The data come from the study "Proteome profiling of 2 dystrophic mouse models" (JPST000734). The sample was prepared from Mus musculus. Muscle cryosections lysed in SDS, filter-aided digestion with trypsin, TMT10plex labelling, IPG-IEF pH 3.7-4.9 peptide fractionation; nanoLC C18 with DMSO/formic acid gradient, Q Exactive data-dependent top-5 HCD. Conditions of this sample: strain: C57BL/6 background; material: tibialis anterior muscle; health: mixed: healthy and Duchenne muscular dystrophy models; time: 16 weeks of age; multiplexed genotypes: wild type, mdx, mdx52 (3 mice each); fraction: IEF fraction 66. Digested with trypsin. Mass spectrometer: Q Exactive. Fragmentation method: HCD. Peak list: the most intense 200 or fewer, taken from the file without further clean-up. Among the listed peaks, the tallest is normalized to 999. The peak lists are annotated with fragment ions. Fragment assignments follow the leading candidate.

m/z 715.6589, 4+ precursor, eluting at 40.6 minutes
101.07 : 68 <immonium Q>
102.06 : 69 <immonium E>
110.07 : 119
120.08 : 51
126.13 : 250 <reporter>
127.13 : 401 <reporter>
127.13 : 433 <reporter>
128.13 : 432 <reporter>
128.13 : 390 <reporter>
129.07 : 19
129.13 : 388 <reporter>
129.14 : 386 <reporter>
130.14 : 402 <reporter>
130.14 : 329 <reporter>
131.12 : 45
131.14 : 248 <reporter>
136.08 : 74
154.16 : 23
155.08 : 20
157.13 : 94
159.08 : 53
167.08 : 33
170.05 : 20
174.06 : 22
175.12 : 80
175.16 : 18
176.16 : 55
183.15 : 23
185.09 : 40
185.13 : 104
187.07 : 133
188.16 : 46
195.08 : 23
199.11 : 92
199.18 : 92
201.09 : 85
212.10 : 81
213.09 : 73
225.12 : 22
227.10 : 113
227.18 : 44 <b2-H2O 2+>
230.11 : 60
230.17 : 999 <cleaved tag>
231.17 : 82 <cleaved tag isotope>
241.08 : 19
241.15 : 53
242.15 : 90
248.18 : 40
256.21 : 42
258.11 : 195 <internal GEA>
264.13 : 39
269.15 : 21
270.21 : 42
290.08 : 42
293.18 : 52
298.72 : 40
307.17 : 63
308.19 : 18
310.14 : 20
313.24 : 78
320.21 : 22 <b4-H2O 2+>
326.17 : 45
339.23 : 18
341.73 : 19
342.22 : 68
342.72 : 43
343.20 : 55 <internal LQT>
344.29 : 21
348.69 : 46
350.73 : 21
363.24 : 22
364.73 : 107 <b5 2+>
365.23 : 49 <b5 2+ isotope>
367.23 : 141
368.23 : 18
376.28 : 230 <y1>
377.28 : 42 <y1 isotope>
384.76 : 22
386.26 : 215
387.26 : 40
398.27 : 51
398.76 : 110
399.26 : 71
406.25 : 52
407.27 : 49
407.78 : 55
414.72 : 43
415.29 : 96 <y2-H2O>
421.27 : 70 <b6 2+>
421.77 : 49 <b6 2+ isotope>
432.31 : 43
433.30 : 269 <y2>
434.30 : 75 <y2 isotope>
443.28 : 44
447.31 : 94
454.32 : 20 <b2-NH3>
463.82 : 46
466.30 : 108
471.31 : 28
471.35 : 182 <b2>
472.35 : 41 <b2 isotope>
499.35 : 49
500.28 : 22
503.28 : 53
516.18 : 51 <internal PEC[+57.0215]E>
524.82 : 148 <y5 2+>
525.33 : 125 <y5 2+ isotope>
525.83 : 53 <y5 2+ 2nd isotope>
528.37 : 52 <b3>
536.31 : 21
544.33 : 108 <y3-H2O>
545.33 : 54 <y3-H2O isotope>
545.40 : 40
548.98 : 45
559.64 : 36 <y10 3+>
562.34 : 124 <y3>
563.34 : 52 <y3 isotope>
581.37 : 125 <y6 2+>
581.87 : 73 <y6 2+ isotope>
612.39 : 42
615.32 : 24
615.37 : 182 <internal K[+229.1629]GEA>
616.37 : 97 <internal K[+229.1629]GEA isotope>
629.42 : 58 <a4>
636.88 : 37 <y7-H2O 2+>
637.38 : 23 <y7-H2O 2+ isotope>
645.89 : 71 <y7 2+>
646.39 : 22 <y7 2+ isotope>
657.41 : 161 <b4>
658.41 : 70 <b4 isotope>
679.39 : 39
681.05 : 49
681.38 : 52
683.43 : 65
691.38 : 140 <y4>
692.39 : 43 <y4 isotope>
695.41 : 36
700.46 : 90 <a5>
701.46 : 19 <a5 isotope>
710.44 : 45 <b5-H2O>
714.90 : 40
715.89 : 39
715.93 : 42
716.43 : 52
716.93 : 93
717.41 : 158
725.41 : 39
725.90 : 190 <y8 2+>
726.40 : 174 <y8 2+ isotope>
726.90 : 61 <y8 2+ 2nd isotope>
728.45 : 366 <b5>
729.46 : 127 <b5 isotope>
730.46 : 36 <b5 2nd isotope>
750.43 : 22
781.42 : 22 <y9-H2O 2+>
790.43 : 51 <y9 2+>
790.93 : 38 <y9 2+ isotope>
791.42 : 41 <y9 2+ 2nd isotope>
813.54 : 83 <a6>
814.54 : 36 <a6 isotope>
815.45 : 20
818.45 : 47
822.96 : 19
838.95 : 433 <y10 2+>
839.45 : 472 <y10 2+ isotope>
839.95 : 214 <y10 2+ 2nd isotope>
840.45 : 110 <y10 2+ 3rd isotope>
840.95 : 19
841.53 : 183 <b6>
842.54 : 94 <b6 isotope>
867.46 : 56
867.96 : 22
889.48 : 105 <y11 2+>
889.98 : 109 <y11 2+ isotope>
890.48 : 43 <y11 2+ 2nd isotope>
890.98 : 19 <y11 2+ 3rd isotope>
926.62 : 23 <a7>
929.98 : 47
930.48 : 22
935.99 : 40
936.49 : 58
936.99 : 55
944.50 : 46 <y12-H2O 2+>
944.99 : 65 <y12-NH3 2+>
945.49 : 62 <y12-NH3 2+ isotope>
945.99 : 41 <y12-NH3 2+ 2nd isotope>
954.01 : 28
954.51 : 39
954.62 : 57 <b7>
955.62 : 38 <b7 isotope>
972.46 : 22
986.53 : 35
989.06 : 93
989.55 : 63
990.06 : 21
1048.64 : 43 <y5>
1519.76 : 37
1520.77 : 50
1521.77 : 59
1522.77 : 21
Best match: LK[+229.1629]GEALLQTPEC[+57.0215]EIK[+229.1629]EEGK[+229.1629]
Match probability: 0.99
Molecular formula: C117[13C]12H218N27[15N]3O39S; Explained intensity: 67%; Backbone bonds with an ion: 17 of 18; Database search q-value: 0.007; Species: Mus musculus